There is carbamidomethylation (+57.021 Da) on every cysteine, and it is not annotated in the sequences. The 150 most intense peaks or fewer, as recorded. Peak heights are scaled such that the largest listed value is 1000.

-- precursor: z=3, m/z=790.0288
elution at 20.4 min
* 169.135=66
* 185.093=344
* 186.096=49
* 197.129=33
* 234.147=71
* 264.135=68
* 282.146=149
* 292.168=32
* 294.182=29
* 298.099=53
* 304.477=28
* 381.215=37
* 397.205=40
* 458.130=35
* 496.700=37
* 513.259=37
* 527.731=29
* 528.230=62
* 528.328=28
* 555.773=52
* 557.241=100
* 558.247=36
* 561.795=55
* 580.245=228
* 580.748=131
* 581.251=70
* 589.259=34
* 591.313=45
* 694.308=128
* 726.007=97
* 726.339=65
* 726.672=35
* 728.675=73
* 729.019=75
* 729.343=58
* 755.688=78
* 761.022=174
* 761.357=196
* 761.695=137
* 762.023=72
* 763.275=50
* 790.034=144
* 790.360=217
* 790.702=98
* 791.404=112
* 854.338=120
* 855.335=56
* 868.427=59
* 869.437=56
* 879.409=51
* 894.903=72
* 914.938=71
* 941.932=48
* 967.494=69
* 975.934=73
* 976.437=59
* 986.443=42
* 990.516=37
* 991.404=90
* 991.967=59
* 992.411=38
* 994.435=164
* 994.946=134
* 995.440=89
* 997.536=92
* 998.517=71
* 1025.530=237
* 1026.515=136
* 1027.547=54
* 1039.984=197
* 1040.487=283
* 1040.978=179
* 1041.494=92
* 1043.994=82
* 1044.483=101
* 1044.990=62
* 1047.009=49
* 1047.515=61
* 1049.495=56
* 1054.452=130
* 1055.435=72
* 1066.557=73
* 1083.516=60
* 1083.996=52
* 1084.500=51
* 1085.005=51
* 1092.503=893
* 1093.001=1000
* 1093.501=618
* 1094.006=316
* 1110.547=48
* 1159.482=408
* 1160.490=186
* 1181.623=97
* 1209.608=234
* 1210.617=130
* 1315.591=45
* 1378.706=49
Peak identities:
y(2) +KS	234.15
y(3) +Y	397.21
y(4) +C	557.24
y(5) +H	694.31
y(6) +C	854.34
y(9) +PAH	1159.48
y(9)²⁺	580.25
y(17)²⁺	994.44
y(19)²⁺ +PV	1092.50
y(19)³⁺	728.68
y(20)³⁺ +P	761.02
b(2) +SP	185.09
b(3) +P	282.15
b(4) +V	381.22
b(11)	1110.55
b(11)²⁺	555.77
b(12) +V	1209.61
b(18)²⁺	986.44
y(19)-NH3²⁺	1084.00
b(3)-H2O	264.14
prec³⁺	790.03
int. PV-CO	169.14
int. PV	197.13
int. YK	292.17
int. PPV	294.18
int. HC	298.10
int. CHC	458.13
int. HCYK	589.26
int. PAHCHC	763.28
b(2) iso1	186.10
y(4) iso1	558.25
y(9)²⁺ iso1	580.75
y(9)²⁺ iso2	581.25
y(20)³⁺ iso1	761.36
y(20)³⁺ iso2	761.70
y(20)³⁺ iso3	762.02
y(6) iso1	855.34
y(19)-NH3²⁺ iso1	1084.50
y(19)-NH3²⁺ iso2	1085.01
y(19)²⁺ iso1	1093.00
y(19)²⁺ iso2	1093.50
y(19)²⁺ iso3	1094.01
y(9) iso1	1160.49
b(12) iso1	1210.62
Suggested sequence: SPPVCAGRVEGVPAHCHCYKS [99%]
Observed mass: 2367.065 Da

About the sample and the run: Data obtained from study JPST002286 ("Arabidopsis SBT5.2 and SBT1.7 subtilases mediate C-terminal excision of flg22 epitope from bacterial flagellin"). Experimental condition: organism: Arabidopsis thaliana; strain: Columbia; material: submerged culture medium; genotype: wild type; medium: B5 liquid medium with 1% sucrose; extract: Lys-C/trypsin digest. enzyme=trypsin. The mass spectrometer used was Q Exactive, with HCD as the fragmentation method.